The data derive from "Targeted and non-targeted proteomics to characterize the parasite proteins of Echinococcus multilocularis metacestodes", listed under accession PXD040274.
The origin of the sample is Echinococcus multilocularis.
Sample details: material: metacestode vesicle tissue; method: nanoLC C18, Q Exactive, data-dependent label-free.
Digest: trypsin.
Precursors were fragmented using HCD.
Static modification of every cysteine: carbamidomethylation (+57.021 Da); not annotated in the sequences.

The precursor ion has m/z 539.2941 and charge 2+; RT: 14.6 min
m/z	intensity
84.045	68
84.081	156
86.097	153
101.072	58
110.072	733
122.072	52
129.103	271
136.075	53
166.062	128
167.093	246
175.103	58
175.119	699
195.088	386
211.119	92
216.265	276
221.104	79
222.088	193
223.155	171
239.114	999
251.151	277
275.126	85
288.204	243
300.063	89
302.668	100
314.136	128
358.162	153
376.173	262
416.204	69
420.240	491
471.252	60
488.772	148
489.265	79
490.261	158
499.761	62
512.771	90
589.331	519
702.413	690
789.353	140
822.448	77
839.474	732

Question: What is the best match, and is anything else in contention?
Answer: THHLVTVDR, high, 99%

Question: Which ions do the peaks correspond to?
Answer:
* 239.114 = b2+
* 110.072 = Imm-H
* 839.474 = y7+
* 175.119 = y1+
* 702.413 = y6+
* 589.331 = y5+
* 420.240 = y7++
* 251.151 = int(HL)
* 376.173 = b3+
* 223.155 = int(HL-CO)
* 490.261 = y4+
* 86.097 = Imm-L/I
* 358.162 = b3-H2O+
* 488.772 = y8++
* 211.119 = a2+
* 275.126 = int(HH)
* 221.104 = b2-H2O+
* 822.448 = y7-NH3+

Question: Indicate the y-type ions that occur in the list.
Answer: y1, y4, y5, y6, y7 and y8.

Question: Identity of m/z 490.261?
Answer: The ion at m/z 490.261 is y4+, corresponding to the last 4 residues (TVDR), charge 1+.